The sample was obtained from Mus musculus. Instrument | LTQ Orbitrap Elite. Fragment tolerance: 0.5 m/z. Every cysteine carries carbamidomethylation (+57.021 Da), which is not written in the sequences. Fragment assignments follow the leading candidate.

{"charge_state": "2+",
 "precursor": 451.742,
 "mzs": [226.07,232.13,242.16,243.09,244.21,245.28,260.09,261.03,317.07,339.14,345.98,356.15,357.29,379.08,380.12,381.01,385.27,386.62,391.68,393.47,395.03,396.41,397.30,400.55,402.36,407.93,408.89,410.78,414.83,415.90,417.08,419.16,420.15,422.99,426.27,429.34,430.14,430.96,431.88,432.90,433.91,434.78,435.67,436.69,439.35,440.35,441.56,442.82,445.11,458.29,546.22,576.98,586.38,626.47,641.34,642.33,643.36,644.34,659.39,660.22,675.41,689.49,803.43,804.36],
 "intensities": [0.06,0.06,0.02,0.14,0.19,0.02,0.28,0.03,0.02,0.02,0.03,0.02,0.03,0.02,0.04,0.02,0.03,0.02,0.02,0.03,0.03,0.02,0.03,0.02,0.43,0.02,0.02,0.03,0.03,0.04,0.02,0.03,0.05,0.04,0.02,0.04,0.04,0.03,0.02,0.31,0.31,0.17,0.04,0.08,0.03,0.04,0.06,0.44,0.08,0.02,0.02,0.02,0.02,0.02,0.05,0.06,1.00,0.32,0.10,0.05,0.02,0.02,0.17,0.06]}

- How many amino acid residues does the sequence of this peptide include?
  Length: 8 residues.

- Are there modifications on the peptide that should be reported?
  None to report.

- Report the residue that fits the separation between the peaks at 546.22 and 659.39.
  Difference 113.17, in line with leucine or isoleucine (L/I) (residue mass 113.08).

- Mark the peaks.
  y2 = 244.21 | y3 = 357.29 | y4 = 458.29 | y5 = 586.38 | y6 = 643.36 | y7 = 803.43 | y7++ = 402.36 | b2 = 260.09 | b4 = 445.11 | b5 = 546.22 | b6 = 659.39 | y4-H2O = 440.35 | b2-H2O = 242.16 | b2-NH3 = 243.09 | b6-H2O = 641.34 | b6-NH3 = 642.33 | a2 = 232.13 | precursor-H2O++ = 442.82 | y6 13C = 644.34 | b6 13C = 660.22 | y7 13C = 804.36

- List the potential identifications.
  VCGQTLPK
Certainty: 0.99

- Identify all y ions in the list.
  y2, y3, y4, y5, y6 and y7.

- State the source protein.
  Signal-induced proliferation-associated protein 1 (Sipa1, P46062), residues 726 to 733.

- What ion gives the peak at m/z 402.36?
  m/z 402.36 is assigned as y7++, that is, the last 7 residues (CGQTLPK), charge 2+.